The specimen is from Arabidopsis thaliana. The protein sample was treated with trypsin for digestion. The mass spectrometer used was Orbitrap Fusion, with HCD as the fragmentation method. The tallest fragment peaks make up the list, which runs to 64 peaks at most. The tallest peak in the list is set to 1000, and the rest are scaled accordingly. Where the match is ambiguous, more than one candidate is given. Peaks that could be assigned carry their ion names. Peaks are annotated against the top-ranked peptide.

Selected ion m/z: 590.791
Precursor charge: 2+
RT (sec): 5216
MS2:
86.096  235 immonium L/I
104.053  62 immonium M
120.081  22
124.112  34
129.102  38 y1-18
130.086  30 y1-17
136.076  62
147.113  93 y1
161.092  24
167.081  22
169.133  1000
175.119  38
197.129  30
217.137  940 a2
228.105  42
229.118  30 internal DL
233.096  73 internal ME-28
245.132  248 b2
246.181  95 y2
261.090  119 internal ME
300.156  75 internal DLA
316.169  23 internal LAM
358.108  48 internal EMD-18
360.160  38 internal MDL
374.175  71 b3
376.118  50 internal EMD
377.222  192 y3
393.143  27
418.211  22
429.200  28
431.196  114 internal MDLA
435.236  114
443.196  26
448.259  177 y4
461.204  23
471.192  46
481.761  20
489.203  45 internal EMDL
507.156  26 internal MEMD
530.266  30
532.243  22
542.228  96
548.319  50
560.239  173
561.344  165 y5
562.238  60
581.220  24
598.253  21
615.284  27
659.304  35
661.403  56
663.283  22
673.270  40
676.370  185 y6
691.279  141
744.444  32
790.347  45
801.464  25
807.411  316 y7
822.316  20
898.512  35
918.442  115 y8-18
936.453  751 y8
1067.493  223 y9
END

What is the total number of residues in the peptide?
10 residues.

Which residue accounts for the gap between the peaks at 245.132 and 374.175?
That is a gap of 129.043, so it matches glutamate (E) (residue mass 129.043).

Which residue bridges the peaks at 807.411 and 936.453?
Measured gap 129.042 versus residue mass 129.043: a match to glutamate (E).

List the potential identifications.
1. LMEMDLAMVK (confident)

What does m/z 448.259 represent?
Peak m/z 448.259 -> y4: the last 4 residues (AMVK), charge 1+.

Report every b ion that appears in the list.
b2 and b3.

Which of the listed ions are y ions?
y1, y2, y3, y4, y5, y6, y7, y8 and y9.